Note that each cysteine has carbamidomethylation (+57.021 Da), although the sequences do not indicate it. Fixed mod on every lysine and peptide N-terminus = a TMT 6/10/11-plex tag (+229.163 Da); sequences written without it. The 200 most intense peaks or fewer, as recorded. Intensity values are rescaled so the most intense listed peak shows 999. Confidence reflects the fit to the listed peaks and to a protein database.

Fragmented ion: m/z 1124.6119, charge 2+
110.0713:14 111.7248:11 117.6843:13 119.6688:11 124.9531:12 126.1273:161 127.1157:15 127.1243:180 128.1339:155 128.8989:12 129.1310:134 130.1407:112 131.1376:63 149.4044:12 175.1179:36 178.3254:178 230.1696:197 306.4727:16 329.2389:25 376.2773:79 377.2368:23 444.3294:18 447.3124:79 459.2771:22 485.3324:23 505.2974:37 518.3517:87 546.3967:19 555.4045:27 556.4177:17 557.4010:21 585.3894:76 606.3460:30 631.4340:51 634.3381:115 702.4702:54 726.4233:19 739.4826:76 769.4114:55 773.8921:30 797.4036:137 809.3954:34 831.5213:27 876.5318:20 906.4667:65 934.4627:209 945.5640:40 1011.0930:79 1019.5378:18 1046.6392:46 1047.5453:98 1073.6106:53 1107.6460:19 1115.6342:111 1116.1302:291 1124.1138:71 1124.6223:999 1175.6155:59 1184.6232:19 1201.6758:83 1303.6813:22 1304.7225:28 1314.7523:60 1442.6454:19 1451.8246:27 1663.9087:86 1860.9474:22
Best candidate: FQEYHIQQNEALAAK
Certainty: 99%
PTMs: only the fixed ones
Formula: C96[13C]8H160N24[15N]2O29
Monoisotopic mass: 2247.2054 Da
Precursor error: +1.7 ppm
Bond coverage: 14 of 14
Organism: Homo sapiens
Order not fixed by the main ion series: none
Peak identities: imm. H = 110.0713; reporter = 126.1273; reporter = 127.1243; reporter = 128.1339; reporter = 129.1310; reporter = 130.1407; reporter = 131.1376; intact tag = 230.1696; y1 = 376.2773; b1 = 377.2368; y2 = 447.3124; b2 = 505.2974; y3 = 518.3517; a3 = 606.3460; y4 = 631.4340; b3 = 634.3381; y5 = 702.4702; y11++ = 726.4233; a4 = 769.4114; b10++ = 773.8921; b4 = 797.4036; b11++ = 809.3954; y6 = 831.5213; a5 = 906.4667; b5 = 934.4627; y7 = 945.5640; b6 = 1047.5453; y8 = 1073.6106; b7 = 1175.6155; y9 = 1201.6758; b8 = 1303.6813; y10 = 1314.7523; y11 = 1451.8246

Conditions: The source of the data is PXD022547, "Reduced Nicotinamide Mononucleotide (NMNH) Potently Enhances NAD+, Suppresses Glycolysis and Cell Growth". Sample origin: Homo sapiens. Cleavage enzyme: trypsin. These are HCD spectra acquired on Orbitrap Fusion Lumos.